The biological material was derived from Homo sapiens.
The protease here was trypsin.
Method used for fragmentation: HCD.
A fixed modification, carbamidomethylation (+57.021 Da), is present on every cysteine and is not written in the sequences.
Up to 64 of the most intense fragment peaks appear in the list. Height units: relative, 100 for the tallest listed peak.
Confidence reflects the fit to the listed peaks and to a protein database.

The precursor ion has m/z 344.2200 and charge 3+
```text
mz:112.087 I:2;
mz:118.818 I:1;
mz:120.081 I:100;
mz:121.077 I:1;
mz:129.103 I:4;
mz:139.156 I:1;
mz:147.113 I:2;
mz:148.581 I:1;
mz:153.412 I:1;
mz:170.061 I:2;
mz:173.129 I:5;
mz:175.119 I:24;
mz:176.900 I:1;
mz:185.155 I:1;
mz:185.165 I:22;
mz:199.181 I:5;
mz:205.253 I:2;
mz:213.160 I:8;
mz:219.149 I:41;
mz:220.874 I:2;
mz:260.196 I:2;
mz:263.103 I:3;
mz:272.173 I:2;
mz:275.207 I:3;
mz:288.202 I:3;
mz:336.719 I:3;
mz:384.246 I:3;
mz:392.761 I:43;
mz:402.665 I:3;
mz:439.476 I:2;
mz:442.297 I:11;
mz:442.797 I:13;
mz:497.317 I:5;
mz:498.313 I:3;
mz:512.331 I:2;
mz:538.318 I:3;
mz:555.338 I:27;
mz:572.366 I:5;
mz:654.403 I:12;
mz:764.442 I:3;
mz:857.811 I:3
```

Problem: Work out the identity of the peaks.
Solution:
| m/z | ion |
|---|---|
| 175.119 | y1 +R |
| 288.202 | y2 +L |
| 572.366 | y4 +QR |
| 392.761 | y6(2+) +LV |
| 442.297 | y7(2+) +V |
| 555.338 | y4-17 |
| 654.403 | y5-17 |
| 384.246 | y6-17(2+) |
| 219.149 | a2 |
| 185.165 | int VL-28 |
| 213.160 | int VL |
| 497.317 | int LVQR |
| 112.087 | imm R-17 |
| 120.081 | imm F |

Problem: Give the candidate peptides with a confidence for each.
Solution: FVLVQRLR 90%

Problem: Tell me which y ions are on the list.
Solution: y1, y2, y4, y6 and y7.

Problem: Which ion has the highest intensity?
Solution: m/z 120.081 is due to imm F, that is, the immonium ion of phenylalanine.

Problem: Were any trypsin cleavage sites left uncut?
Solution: 1, C-terminal to R6.